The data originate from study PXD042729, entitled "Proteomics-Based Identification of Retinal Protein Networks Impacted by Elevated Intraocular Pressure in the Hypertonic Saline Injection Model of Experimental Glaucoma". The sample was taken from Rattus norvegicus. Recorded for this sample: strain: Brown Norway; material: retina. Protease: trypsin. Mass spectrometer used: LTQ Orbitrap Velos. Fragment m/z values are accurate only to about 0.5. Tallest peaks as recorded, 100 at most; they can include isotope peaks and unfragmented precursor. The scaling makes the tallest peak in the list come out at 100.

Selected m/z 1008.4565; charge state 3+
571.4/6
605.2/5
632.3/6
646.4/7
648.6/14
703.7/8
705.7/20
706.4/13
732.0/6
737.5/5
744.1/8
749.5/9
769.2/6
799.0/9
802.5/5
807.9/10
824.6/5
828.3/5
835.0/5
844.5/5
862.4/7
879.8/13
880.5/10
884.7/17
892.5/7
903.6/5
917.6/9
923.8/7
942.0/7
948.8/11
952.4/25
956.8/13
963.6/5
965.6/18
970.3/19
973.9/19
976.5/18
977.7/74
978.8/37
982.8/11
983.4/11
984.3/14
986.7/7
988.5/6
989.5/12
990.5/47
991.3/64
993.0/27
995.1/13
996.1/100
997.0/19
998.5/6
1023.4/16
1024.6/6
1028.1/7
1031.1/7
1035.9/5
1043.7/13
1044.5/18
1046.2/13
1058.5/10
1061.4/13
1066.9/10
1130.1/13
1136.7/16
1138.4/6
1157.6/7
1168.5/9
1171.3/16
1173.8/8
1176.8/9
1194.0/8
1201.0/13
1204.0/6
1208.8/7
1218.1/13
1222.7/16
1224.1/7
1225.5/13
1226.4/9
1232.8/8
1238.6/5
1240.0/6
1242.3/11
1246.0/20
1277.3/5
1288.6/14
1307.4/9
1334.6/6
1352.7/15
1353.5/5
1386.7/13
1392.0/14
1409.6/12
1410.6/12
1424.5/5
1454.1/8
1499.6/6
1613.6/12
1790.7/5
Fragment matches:
mz,ion
1225.5,y11+
1409.6,y13+
705.7,y13++
990.5,y19++
973.9,b9+
1044.5,b10+
948.8,b19++
1226.4,y11+ iso1
1410.6,y13+ iso1
Best candidate: IQ[Deamidated]VSSEKEAAPDTGAEPSPEDSDPTYSSK, more likely than not, 70%
Neutral mass: 3022.348 Da